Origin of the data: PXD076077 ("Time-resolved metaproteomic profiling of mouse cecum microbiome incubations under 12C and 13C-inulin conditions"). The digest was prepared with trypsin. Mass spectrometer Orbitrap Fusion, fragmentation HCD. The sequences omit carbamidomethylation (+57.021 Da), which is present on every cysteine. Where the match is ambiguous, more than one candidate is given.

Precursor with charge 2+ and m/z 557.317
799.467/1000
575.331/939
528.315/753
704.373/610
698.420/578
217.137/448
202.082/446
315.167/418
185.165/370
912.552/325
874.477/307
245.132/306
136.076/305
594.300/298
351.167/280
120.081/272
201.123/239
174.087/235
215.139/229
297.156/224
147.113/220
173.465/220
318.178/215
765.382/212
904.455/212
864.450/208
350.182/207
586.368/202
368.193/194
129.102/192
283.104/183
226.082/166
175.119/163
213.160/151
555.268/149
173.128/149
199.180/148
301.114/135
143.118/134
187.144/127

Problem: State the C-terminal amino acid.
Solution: It is lysine (K).

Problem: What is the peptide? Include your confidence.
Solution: NSLTGLPIGGGK (near certain)

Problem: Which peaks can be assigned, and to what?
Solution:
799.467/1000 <y9>
575.331/939 <?>
528.315/753 <y6>
704.373/610 <?>
698.420/578 <y8>
217.137/448 <?>
202.082/446 <b2>
315.167/418 <b3>
185.165/370 <?>
912.552/325 <y10>
874.477/307 <?>
245.132/306 <?>
136.076/305 <?>
594.300/298 <?>
351.167/280 <?>
120.081/272 <?>
201.123/239 <?>
174.087/235 <a2>
215.139/229 <?>
297.156/224 <b3-18>
147.113/220 <y1>
173.465/220 <?>
318.178/215 <y4>
765.382/212 <?>
904.455/212 <?>
864.450/208 <?>
350.182/207 <?>
586.368/202 <?>
368.193/194 <?>
129.102/192 <y1-18>
283.104/183 <?>
226.082/166 <?>
175.119/163 <?>
213.160/151 <?>
555.268/149 <?>
173.128/149 <?>
199.180/148 <?>
301.114/135 <?>
143.118/134 <?>
187.144/127 <?>